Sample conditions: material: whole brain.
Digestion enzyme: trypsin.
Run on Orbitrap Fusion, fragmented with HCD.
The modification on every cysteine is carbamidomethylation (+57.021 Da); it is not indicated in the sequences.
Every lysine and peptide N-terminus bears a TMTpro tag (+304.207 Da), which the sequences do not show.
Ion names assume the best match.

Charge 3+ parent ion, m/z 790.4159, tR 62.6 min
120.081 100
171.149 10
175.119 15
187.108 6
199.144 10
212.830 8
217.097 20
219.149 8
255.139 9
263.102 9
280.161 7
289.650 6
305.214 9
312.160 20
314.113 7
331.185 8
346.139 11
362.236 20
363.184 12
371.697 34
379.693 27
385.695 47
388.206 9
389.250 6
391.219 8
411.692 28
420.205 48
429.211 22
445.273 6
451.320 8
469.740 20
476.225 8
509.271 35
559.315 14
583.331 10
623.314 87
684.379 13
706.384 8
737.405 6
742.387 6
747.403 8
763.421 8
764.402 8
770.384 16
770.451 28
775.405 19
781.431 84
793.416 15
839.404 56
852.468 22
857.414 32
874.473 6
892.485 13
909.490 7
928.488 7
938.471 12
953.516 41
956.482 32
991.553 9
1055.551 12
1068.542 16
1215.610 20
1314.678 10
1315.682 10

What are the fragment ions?
y1 +R 175.119
y3 +TL 389.250
y5 +GH 583.331
y6 +T 684.379
y7 +P 781.431
y7²⁺ 391.219
y8 +A 852.468
y9 +T 953.516
y10 +D 1068.542
y11 +F 1215.610
y12 +V 1314.678
b1 +G 362.236
b2 +M[Oxidation] 509.271
b3 +N 623.314
b4 +F 770.384
b5 +S 857.414
b6 +V 956.482
b7 +V 1055.551
y7-H2O 763.421
y7-NH3 764.402
b2-CH4SO 445.273
b3-CH4SO 559.315
b4-CH4SO 706.384
b5-CH4SO 793.416
b5-H2O 839.404
b6-CH4SO 892.485
b6-H2O 938.471
b7-CH4SO 991.553
a4 742.387
a6 928.488
internal VV-CO 171.149
internal SV 187.108
internal VV 199.144
internal FD 263.102
immonium F 120.081
whole tag 305.214
y12+i 1315.682

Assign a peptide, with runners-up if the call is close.
GM[Oxidation]NFSVVVFDTAPTGHTLR [0.99]